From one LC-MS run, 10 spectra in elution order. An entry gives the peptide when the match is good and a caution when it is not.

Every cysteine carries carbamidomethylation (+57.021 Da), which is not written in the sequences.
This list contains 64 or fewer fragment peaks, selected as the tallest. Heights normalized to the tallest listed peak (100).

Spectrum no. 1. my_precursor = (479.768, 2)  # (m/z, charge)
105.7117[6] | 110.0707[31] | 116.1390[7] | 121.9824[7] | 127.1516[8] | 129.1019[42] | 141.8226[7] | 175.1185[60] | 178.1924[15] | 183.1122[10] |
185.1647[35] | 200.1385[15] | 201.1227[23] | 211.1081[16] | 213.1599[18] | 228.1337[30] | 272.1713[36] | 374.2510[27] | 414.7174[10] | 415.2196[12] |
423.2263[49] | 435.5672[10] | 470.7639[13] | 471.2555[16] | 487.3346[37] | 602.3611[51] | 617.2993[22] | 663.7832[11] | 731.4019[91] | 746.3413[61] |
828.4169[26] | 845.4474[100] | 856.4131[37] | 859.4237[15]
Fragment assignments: y1+ +R (175.1185); y3+ +AK (374.2510); y4+ +I (487.3346); y5+ +D (602.3611); y6+ +E (731.4019); y7+ +N (845.4474); y7++ (423.2263); b2+ +IN (228.1337); y7-NH3+ (828.4169); y7-NH3++ (414.7174); b2-NH3+ (211.1081); a2+ (200.1385); prec-H2O++ (470.7639); prec-NH3++ (471.2555)
Best candidate: INEDIAKR 0.99
Measured neutral mass: 957.521 Da

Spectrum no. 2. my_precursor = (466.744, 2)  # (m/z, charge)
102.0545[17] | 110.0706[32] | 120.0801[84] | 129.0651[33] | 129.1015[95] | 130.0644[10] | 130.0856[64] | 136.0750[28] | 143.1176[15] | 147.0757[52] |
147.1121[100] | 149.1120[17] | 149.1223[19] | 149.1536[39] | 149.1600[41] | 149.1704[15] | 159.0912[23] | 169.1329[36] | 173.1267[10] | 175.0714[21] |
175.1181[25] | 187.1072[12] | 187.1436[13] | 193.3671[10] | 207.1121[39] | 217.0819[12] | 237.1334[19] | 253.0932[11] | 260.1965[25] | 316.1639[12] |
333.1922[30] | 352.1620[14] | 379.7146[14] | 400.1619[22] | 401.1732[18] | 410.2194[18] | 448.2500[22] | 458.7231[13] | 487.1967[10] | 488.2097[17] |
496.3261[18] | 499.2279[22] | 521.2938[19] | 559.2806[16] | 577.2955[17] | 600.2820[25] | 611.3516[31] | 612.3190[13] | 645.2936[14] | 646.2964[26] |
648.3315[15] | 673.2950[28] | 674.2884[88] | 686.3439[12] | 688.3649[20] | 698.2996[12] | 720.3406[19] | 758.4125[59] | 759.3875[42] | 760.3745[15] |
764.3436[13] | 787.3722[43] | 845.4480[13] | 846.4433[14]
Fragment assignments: y1+ +K (147.1121); y2+ +I (260.1965); y4+ +HV (496.3261); y5+ +D (611.3516); y6+ +F (758.4125); y6++ (379.7146); y7+ +S (845.4480); b2+ +SS (175.0714); b6+ (673.2950); y1-H2O+ (129.1015); y1-NH3+ (130.0856); a2+ (147.0757); int. DHV (352.1620); int. FDH (400.1619); int. SFDH (487.1967); int. FDHV (499.2279); H immonium (110.0706); F immonium (120.0801)
Best candidate: SSFDHVIK 0.99
Measured neutral mass: 931.473 Da

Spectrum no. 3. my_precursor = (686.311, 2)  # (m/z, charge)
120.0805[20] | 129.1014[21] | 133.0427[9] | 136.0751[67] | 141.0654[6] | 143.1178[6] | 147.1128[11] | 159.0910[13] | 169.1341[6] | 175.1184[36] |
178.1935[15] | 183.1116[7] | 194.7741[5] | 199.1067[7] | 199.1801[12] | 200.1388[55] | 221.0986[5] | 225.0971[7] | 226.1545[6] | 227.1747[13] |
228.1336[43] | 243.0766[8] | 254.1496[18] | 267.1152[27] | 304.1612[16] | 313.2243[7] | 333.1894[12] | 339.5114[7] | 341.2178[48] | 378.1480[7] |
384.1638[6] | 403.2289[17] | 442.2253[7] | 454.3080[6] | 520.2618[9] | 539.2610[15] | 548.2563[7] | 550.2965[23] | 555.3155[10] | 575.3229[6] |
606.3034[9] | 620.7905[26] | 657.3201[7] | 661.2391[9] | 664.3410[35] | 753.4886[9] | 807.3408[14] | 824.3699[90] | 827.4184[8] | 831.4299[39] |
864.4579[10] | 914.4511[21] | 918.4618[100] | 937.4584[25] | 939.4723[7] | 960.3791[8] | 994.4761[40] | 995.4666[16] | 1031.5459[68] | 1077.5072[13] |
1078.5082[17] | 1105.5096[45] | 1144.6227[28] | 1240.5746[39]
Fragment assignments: y1+ +R (175.1184); y2+ +E (304.1612); y3+ +V (403.2289); y4+ +F (550.2965); y5+ +N (664.3410); y6+ +C (824.3699); y7+ +L (937.4584); y8+ +G (994.4761); y9+ +T[Dehydrated] (1077.5072); y9++ (539.2610); y10+ +Y (1240.5746); y10++ (620.7905); b3+ +MYT[Dehydrated] (378.1480); b5+ +GL (548.2563); y6-NH3+ (807.3408); a2+ (267.1152); a5+ (520.2618); int. T[Dehydrated]GL (254.1496); F immonium (120.0805); C(cam) immonium (133.0427); Y immonium (136.0751); y9+ 13C (1078.5082)
Best candidate: MYT[Dehydrated]GLCNFVER 0.90
Measured neutral mass: 1370.607 Da

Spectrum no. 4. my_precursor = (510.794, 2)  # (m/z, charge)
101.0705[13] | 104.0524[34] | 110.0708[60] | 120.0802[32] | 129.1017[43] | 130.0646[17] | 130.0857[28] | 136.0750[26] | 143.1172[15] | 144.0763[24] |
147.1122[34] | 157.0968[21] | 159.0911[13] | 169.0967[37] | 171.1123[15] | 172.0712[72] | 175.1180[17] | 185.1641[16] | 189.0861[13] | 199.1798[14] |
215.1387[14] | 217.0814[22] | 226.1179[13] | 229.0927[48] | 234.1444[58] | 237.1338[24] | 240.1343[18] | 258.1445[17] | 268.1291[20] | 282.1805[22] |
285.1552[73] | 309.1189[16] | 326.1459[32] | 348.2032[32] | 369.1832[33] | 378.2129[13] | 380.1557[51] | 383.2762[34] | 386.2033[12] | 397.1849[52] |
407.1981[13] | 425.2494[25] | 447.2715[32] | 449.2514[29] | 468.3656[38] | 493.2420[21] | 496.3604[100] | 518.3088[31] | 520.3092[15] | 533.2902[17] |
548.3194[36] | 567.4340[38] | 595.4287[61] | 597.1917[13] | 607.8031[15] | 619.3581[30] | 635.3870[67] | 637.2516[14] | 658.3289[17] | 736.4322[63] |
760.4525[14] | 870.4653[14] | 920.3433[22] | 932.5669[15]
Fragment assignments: y4+ (425.2494); y6+ +PL (635.3870); y7+ +T (736.4322); b2+ +NG (172.0712); b3+ +L (285.1552); b4+ +T (386.2033); y2-H2O+ (171.1123); b3-NH3+ (268.1291); a2+ (144.0763); int. PLH (348.2032); int. PLHV (447.2715); int. TPLH (449.2514); int. PLHVA (518.3088); H immonium (110.0708)
Best candidate: NGLTPLHVAV 0.65
Measured neutral mass: 1019.573 Da

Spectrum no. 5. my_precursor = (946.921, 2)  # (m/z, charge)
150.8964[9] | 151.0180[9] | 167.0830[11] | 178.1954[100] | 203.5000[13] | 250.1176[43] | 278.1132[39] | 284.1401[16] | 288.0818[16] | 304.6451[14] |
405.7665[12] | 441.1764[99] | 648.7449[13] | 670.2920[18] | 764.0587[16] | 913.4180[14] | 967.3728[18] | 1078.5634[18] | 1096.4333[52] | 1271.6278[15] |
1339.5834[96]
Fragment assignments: y11+ (1339.5834); y11++ (670.2920); b2+ +NY (278.1132); b3+ +Y (441.1764); a2+ (250.1176)
Best candidate: NYYLPMVEEDEHEPK 0.60
Measured neutral mass: 1891.827 Da

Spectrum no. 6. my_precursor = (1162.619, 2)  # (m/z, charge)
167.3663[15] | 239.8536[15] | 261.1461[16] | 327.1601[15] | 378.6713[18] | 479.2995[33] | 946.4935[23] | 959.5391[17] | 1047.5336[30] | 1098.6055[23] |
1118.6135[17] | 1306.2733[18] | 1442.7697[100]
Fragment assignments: y4+ (479.2995); y9+ (946.4935); y11+ +AT (1118.6135); y14+ +PNL (1442.7697)
Best candidate: LLLENNANPNLATTAGHTPLHI 0.60
Measured neutral mass: 2323.223 Da

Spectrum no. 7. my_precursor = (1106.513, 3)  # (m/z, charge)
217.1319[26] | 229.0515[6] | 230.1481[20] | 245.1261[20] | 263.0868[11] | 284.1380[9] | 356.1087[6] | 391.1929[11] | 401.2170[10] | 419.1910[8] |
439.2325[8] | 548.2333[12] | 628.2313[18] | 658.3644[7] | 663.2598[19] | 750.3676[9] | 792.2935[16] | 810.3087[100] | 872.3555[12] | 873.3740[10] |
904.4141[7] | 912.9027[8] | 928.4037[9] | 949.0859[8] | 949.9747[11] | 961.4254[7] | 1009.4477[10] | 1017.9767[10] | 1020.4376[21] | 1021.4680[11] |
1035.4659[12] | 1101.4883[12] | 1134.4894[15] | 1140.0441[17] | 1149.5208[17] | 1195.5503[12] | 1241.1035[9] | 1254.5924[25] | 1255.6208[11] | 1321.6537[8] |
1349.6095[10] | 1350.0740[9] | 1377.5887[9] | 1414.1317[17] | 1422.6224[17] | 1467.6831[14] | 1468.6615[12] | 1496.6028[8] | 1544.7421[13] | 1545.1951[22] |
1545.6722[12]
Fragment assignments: y2+ +DE (263.0868); y7+ (810.3087); y9+ +PL (1020.4376); y10+ +N (1134.4894); y13+ +PHV (1467.6831); y25++ (1422.6224); b2+ +TK (230.1481); b10+ (1101.4883); b20++ (1149.5208); b22++ +PL (1254.5924); y7-H2O+ (792.2935); y25-NH3++ (1414.1317); int. PTGY (419.1910); int. PTGYE (548.2333); int. PWGDGN[Deamidated] (628.2313); int. PHVNPL (658.3644); int. PTGYED (663.2598)
Best candidate: TKPFPWGDGN[Deamidated]HTLFHNPHVNPLPTGYEDE 0.70 / TKPFPWGDGNHTLFHN[Deamidated]PHVNPLPTGYEDE 0.05
Too few site-determining ions to place the modification firmly.
Measured neutral mass: 3316.517 Da

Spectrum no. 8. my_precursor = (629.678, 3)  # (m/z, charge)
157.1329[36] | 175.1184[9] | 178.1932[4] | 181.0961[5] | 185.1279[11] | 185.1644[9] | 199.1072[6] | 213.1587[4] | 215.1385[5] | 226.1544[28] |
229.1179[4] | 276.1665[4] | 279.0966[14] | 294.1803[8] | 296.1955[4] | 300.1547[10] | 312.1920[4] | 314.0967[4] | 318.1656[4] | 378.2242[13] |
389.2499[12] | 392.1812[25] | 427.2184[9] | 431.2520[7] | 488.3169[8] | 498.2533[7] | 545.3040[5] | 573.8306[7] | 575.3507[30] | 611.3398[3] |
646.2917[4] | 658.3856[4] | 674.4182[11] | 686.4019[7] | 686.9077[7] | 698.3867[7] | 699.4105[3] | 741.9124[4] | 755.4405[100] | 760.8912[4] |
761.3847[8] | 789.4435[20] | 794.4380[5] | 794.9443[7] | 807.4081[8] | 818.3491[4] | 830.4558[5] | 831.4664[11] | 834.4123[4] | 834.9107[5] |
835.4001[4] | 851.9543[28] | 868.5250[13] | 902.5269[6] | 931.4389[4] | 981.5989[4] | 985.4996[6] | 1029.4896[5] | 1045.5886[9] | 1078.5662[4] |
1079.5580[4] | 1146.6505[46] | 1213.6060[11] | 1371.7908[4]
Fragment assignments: y1+ +R (175.1184); y2+ +T (276.1665); y3+ +I (389.2499); y4+ +V (488.3169); y5+ +S (575.3507); y6+ +V (674.4182); y7+ +D (789.4435); y8+ +I (902.5269); y10+ +PF (1146.6505); y10++ (573.8306); y12+ +PK (1371.7908); y12++ (686.4019); y14++ +SE (794.4380); y15++ +D (851.9543); b2+ +AL (185.1279); b3+ +D (300.1547); b9+ (985.4996); b11+ +ID (1213.6060); y13-H2O++ (741.9124); a2+ (157.1329); int. VI-CO (185.1644); int. VI (213.1587); int. IT (215.1385); int. PK (226.1544); int. LD (229.1179); int. PKPFID (698.3867); y12++ 13C (686.9077); y14++ 13C (794.9443)
Best candidate: ALDSEPKPFIDVSVITR 0.99
Measured neutral mass: 1886.012 Da

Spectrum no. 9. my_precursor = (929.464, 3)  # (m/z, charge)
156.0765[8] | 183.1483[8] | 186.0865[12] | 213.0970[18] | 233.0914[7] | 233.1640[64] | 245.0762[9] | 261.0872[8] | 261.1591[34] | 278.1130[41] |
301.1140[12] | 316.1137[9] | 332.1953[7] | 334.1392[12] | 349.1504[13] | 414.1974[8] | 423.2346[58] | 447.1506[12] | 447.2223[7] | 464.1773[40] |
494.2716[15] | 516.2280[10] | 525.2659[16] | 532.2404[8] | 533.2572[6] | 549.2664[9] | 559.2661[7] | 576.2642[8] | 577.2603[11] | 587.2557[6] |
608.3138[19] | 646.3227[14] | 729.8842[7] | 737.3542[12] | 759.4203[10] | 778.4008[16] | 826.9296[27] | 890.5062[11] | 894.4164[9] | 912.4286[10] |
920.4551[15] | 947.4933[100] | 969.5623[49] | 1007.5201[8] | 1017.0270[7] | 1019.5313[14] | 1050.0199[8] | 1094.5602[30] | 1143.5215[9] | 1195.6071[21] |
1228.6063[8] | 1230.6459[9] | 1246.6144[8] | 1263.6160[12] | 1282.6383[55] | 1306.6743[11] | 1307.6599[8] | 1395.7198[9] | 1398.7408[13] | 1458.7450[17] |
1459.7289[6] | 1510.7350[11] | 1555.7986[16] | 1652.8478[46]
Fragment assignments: y4+ (533.2572); y6+ +IL (759.4203); y8+ +PL (969.5623); y13+ (1458.7450); y13++ (729.8842); y14+ +P (1555.7986); y14++ (778.4008); y15+ +P (1652.8478); y15++ (826.9296); y23++ (1263.6160); b2+ +IF (261.1591); b3+ +A (332.1953); b4+ +D (447.2223); b5+ +E (576.2642); y4-NH3+ (516.2280); a2+ (233.1640); int. ADE (316.1137); int. FAD (334.1392)
Best candidate: IFADELDDSKPPPSSSMPLILQEEK 0.90
Measured neutral mass: 2785.370 Da

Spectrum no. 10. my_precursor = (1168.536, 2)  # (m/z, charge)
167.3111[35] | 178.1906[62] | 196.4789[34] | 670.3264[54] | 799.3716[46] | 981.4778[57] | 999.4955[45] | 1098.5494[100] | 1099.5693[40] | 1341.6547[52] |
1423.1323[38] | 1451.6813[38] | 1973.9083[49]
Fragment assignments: b6+ (670.3264); b7+ +E (799.3716); b9+ +SL (999.4955); b10+ +V (1098.5494); b12+ +NE (1341.6547); b9-H2O+ (981.4778)
Best candidate: FAHTNVESLVNEYDDNGEGII 0.90
Measured neutral mass: 2335.057 Da

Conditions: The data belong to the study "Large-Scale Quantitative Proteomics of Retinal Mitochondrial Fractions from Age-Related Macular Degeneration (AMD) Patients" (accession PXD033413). Taxon: Homo sapiens. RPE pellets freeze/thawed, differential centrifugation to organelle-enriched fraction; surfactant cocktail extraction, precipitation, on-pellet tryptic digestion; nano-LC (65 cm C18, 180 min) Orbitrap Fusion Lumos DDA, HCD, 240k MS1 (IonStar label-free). Sample details: material: retinal pigment epithelium, organelle-enriched fraction; clinical group: early AMD (Minnesota Grading System stage 2). Protease for the digest: trypsin. Acquired on Orbitrap Fusion Lumos.